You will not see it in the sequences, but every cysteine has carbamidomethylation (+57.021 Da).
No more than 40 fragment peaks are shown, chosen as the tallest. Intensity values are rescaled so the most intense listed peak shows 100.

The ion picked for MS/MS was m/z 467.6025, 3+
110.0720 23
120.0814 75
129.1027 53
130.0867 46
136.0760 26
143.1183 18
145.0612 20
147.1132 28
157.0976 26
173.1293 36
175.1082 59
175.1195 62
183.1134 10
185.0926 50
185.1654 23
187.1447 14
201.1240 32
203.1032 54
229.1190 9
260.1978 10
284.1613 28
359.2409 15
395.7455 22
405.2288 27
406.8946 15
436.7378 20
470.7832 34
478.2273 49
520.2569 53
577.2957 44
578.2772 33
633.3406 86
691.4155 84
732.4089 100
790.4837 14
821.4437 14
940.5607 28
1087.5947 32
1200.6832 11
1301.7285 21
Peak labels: 175.1195 y1, 359.2409 y3, 940.5607 y8, 470.7832 y8++, 1087.5947 y9, 1200.6832 y10, 1301.7285 y11, 201.1240 b2, 183.1134 b2-H2O, 173.1293 a2
Rank 1: VTIM(ox)PKDIQLAR
ID confidence: 99%
Alternative assignments: -
PTMs: oxidation on M4
Formula: C61H109N17O18S
Calculated mass: 1399.7857 Da
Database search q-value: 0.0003
Precursor neutral mass: 1399.786 Da
Residues whose order the peaks leave open: P5-Q9, L10-A11

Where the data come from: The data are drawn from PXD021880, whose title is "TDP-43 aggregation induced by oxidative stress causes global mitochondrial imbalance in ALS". This one is from Mus musculus. Cleavage enzyme: trypsin. The data come from Q Exactive HF. Peaks come from MaxQuant's processed lists, in which most multiply charged fragments are given as 1+.